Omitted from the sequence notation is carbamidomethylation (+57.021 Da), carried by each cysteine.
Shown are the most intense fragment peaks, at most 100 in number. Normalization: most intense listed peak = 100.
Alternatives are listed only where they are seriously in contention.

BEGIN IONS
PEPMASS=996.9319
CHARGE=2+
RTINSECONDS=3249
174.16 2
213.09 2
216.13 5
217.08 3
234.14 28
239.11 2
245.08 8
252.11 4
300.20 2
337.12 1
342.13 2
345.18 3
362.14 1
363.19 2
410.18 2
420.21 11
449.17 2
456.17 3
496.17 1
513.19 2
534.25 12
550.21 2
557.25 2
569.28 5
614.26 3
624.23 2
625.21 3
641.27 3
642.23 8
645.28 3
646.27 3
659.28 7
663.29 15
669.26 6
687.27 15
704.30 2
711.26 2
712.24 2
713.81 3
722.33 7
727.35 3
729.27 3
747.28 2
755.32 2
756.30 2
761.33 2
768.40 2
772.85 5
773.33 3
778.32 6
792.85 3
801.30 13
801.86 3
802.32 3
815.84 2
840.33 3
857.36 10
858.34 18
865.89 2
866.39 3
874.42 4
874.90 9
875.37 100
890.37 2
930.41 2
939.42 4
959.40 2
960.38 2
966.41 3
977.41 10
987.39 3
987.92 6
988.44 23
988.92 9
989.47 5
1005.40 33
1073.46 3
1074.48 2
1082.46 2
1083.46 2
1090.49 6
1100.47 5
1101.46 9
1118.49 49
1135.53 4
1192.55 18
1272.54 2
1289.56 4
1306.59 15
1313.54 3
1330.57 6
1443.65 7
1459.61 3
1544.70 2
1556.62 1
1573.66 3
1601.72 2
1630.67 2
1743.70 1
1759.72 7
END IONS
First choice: DEFGTHNGFIPDENGESK, almost certain
Theoretical neutral mass: 1991.8497 Da
Mass error: -0.2 ppm
Share of listed intensity explained: 80%
Fragment annotation: {"PD internal": 213.09, "y(2)-H2O": 216.13, "a(2)": 217.08, "y(2)": 234.14, "TH internal": 239.11, "b(2)": 245.08, "HN internal": 252.11, "PDE internal": 342.13, "y(3)-H2O": 345.18, "y(3)": 363.19, "GTHN internal": 410.18, "y(4)": 420.21, "b(4)": 449.17, "PDEN internal": 456.17, "PDENG internal": 513.19, "y(5)": 534.25, "b(5)": 550.21, "PDENGE internal": 642.23, "y(6)-H2O": 645.28, "y(6)-NH3": 646.27, "a(6)": 659.28, "y(6)": 663.29, "b(6)-H2O": 669.26, "b(6)": 687.27, "y(13)-NH3^2": 713.81, "y(13)^2": 722.33, "y(14)^2": 772.85, "y(7)": 778.32, "y(15)-NH3^2": 792.85, "b(15)^2": 815.84, "b(8)-H2O": 840.33, "y(8)-H2O": 857.36, "b(8)": 858.34, "y(16)-H2O^2": 865.89, "y(16)-NH3^2": 866.39, "y(16)^2": 874.90, "y(8)": 875.37, "y(17)-H2O^2": 930.41, "y(17)^2": 939.42, "a(9)": 977.41, "b(9)-H2O": 987.39, "parent-H2O^2": 987.92, "b(9)": 1005.40, "a(10)": 1090.49, "b(10)-H2O": 1100.47, "b(10)-NH3": 1101.46, "b(10)": 1118.49, "y(10)": 1135.53, "y(11)": 1192.55, "y(12)-NH3": 1289.56, "y(12)": 1306.59, "b(12)-NH3": 1313.54, "b(12)": 1330.57, "y(13)": 1443.65, "b(13)": 1459.61, "y(14)": 1544.70, "b(14)-NH3": 1556.62, "b(14)": 1573.66, "y(15)": 1601.72, "b(15)": 1630.67, "b(16)": 1759.72}

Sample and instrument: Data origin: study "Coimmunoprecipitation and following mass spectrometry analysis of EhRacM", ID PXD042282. The sample material stems from Entamoeba histolytica HM-1:IMSS. Conditions of this sample: strain: HM-1:IMSS; material: trophozoites; genotype: empty vector (pEhEx-HA mock); treatment: DSP crosslinking; medium: BIS medium; extract: anti-HA co-immunoprecipitation eluate. The digest was prepared with trypsin. The instrument used was Orbitrap Fusion Lumos.